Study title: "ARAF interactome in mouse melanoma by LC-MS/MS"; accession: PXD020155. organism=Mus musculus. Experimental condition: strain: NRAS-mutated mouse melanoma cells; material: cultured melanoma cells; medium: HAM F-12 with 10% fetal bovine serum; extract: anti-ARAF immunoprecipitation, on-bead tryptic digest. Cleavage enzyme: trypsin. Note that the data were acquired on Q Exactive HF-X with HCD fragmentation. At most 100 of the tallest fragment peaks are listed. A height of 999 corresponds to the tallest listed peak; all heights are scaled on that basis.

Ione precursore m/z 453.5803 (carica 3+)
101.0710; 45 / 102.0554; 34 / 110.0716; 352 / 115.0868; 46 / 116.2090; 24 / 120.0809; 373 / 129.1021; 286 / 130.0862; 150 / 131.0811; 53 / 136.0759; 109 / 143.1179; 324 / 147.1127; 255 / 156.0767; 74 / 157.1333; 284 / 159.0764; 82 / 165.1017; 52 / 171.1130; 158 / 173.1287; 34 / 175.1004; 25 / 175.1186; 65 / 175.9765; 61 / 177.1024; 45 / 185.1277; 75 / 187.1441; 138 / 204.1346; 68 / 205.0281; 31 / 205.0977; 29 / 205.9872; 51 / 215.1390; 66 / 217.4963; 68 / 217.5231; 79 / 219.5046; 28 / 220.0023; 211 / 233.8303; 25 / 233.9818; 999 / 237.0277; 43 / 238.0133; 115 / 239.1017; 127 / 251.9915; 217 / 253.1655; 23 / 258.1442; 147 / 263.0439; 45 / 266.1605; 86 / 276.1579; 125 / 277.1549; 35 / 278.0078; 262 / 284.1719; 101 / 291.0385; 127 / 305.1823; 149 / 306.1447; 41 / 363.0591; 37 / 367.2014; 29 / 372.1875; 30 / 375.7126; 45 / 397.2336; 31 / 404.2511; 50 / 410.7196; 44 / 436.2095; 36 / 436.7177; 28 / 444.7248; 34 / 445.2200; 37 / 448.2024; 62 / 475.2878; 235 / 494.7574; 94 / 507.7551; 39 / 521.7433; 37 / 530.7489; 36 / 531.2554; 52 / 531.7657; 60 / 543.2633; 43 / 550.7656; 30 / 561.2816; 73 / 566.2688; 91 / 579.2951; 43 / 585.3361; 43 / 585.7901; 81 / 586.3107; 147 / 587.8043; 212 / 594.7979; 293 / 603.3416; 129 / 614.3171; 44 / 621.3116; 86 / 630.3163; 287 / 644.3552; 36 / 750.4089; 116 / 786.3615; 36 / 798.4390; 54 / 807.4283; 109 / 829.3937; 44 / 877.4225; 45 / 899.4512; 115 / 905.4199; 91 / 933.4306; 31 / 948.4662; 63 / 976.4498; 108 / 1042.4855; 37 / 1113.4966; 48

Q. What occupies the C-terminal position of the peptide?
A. Lysine, K.

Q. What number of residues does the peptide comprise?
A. Number of residues: 12.

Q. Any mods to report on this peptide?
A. None to report.

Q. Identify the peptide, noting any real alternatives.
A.
  ALIRSQELGDEK	99%

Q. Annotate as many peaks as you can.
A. {"101.0710": "imm Q", "102.0554": "imm E", "129.1021": "y1-H2O", "130.0862": "y1-NH3", "147.1127": "y1", "157.1333": "a2", "185.1277": "b2", "258.1442": "y2-H2O", "276.1579": "y2", "448.2024": "y4", "531.2554": "y9 2+", "561.2816": "y5", "579.2951": "y10-NH3 2+", "587.8043": "y10 2+", "644.3552": "y11 2+", "798.4390": "b7", "905.4199": "y8"}